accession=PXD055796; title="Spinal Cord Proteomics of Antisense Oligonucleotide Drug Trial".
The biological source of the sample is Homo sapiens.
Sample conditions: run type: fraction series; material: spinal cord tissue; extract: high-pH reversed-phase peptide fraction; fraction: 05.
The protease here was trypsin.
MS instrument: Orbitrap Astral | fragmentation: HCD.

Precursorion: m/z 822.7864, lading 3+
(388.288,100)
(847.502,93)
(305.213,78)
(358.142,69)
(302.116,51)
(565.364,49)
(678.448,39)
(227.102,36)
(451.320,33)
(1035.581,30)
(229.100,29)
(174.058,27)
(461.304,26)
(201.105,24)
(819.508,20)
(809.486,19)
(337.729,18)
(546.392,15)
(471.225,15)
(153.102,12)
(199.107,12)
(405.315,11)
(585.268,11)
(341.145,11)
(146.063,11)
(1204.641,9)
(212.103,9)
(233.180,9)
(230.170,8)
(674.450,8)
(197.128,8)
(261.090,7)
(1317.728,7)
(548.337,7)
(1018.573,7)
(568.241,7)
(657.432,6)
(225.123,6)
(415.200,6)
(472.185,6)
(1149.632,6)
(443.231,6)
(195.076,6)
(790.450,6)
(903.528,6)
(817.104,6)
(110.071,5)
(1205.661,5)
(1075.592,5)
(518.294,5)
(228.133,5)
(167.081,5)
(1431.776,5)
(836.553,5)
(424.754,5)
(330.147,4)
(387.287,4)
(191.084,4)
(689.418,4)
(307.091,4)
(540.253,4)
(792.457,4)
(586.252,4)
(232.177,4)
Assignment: [Acetyl]-MQLK[TMTpro]PMEINPEMLNK[TMTpro] [99%]
Modified residues: acetylation on the N-terminus, a TMTpro tag on K4 and a TMTpro tag on K15 | Calculated monoisotopic mass: 2465.3341 Da | Error: +1.3 ppm | Share of listed intensity explained: 60% | Protein: Ubiquitin carboxyl-terminal hydrolase isozyme L1 (UCHL1, P09936) | Protein's organism: Homo sapiens | Measured neutral mass: 2465.337 Da
Assignments:
a1 146.063
b1 174.058
b2 302.116
tag ion 305.213
int(NPE) 341.145
int(PME) 358.142
b3 415.200
y1 451.320
int(PMEI) 471.225
int(NPEM) 472.185
y6^2+ 518.294
y2-NH3 548.337
y2 565.364
int(PMEIN) 585.268
int(QLK[TMTpro]) 674.450
y3 678.448
int(K[TMTpro]PME) 790.450
y4-NH3 792.457
y4 809.486
precursor-NH3^3+ 817.104
a4 819.508
b4 847.502
y6 1035.581
b6 1075.592
y7 1149.632
b7 1204.641
b8 1317.728
b9 1431.776